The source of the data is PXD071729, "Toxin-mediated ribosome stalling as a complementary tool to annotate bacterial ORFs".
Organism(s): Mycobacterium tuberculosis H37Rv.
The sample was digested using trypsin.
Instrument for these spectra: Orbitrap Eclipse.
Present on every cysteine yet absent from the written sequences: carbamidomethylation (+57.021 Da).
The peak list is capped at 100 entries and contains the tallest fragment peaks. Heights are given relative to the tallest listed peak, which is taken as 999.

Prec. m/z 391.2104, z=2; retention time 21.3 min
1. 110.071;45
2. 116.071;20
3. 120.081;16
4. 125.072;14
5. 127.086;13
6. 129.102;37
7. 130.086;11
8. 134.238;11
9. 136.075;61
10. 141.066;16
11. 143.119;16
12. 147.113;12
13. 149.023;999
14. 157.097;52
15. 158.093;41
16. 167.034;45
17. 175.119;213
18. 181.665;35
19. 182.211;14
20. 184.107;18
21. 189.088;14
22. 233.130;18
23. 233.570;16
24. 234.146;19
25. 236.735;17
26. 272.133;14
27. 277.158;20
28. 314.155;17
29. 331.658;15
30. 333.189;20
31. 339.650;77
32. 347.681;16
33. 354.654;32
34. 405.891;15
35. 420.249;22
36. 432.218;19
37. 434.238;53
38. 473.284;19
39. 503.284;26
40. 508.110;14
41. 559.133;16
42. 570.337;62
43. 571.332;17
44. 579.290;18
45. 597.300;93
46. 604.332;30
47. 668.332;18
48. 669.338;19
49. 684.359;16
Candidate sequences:
#1 ITM[Oxidation]SVSK: fairly high
Modified residues: oxidation on M3 | Chemical formula: C32H60N8O12S | Calculated mass: 780.4051 Da | Precursor error: +1.4 ppm | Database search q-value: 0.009 | Neutral mass: 780.406 Da
Identified fragments: 129.102 y1-H2O, 604.332 y6-CH4SO, 503.284 y5-CH4SO, 420.249 y4, 234.146 y2, 668.332 y6, 147.113 y1, 130.086 y1-NH3